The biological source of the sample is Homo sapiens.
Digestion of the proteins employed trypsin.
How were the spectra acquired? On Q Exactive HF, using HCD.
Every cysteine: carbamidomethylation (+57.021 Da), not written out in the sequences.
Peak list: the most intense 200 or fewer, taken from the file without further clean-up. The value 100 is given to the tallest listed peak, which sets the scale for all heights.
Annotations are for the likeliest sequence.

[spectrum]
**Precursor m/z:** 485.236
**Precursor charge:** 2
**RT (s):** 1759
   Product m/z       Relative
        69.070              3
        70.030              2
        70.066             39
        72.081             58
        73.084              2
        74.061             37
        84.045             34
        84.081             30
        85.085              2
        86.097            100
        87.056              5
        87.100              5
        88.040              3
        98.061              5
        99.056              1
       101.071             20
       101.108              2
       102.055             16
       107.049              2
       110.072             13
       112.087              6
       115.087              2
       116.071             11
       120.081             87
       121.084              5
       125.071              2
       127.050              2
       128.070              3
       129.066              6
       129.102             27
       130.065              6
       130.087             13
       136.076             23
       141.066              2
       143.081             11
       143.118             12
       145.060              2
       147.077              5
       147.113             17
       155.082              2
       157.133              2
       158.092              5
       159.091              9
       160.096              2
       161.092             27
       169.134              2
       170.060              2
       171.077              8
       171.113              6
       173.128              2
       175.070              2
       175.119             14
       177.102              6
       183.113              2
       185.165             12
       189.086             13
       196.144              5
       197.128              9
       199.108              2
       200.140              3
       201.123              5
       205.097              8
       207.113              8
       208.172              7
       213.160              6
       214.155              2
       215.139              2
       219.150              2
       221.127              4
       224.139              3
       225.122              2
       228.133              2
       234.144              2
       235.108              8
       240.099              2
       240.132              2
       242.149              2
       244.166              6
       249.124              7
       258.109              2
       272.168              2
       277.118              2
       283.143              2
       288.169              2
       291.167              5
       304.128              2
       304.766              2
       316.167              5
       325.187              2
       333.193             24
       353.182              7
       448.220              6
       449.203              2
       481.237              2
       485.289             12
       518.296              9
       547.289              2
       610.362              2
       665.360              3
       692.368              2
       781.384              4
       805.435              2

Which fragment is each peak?
147.113  y1 +K
333.193  y2 +W
448.220  y3 +D
547.289  y4 +V
781.384  y6 +SF
189.086  b2 +TS
129.102  y1-H2O
130.087  y1-NH3
316.167  y2-NH3
171.077  b2-H2O
258.109  b3-H2O
74.061  a1
161.092  a2
449.203  int. SFVD
72.081  imm. V
84.081  imm. K-NH3
88.040  imm. D
101.108  imm. K
120.081  imm. F
159.091  imm. W
73.084  imm. V 13C
85.085  imm. K-NH3 13C
121.084  imm. F 13C
160.096  imm. W 13C

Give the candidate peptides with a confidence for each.
  TSSFVDWK - 0.99

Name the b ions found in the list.
b2.

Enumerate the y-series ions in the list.
y1, y2, y3, y4 and y6.

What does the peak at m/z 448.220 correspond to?
The annotation at m/z 448.220 is y3, which stands for the last 3 residues (DWK), charge 1+.

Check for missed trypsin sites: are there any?
Missed sites: 0.